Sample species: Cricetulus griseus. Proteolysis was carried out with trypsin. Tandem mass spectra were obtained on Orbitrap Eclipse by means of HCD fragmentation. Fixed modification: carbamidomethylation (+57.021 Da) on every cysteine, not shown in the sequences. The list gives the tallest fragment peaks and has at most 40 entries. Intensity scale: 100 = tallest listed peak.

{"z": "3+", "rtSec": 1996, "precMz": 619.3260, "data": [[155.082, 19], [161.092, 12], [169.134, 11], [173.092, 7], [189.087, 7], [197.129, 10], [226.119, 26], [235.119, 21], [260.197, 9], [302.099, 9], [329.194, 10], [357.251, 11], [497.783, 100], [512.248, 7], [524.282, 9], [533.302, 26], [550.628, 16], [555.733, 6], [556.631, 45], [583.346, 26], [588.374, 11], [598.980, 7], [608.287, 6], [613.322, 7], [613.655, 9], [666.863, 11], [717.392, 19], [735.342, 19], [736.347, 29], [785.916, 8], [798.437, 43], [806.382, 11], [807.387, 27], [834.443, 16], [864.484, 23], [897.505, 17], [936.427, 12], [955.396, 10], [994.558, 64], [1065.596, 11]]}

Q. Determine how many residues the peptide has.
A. 17 residues long.

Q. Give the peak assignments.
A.
556.631	y15+++
864.484	y8
735.342	b7
717.392	y13++
834.443	y15++
161.092	a2
666.863	y12++
588.374	y6
613.655	p-NH3+++
524.282	y14+++
260.197	y2
785.916	y14++
189.087	b2
613.322	p-H2O+++

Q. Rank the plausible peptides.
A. TSPHTPNEKFEGATVLK - almost certain
Further peaks fit a co-eluting peptide: ATAPVSQPEPIK [z=2] - b2 173.092, y3 357.251, y5 583.346, y7 798.437, y8 897.505, y9 994.558, y10 1065.596